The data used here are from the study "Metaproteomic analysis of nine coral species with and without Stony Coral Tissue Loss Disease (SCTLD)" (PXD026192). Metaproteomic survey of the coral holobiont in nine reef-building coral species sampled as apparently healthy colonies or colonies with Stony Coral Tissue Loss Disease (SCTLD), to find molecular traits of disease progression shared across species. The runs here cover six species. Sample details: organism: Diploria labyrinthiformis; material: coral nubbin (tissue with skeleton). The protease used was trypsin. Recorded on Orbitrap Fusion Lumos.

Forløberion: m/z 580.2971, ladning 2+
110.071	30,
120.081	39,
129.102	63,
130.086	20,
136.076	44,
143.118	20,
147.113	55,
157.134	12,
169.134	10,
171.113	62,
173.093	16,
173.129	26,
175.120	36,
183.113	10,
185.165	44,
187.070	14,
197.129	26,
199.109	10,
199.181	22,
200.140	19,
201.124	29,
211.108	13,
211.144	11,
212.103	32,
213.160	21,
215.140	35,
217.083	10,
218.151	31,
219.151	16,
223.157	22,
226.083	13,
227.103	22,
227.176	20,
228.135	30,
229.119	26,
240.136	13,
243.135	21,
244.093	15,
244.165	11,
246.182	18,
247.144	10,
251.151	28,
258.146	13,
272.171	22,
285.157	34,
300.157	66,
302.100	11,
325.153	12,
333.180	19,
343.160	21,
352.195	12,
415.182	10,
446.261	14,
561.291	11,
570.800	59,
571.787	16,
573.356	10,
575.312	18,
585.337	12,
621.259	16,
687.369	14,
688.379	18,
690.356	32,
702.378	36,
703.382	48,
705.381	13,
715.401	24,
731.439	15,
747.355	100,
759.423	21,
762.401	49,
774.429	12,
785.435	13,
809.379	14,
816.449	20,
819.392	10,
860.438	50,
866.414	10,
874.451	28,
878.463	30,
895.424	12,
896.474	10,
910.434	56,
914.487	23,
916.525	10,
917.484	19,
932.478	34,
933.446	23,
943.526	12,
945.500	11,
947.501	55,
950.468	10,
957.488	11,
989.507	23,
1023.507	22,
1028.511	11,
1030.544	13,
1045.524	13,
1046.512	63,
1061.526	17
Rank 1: LGEIGDEIDAK
Probability correct: 0.99
Chemical formula: C49H82N12O20
Calculated monoisotopic mass: 1158.5768 Da
Mass error: +2.4 ppm
Cleavages seen: 9 of 10
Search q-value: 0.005
Precursor neutral mass: 1158.580 Da
Marked peaks: y1-H2O+ 129.102 | y1-NH3+ 130.086 | a2+ 143.118 | y1+ 147.113 | b2+ 171.113 | y2-H2O+ 200.140 | y2-NH3+ 201.124 | y2+ 218.151 | b3+ 300.157 | GDE internal 302.100 | y3+ 333.180 | EIGD internal 415.182 | y4+ 446.261 | prec-NH3++ 571.787 | y5+ 575.312 | y7+ 747.355 | y8+ 860.438 | y10+ 1046.512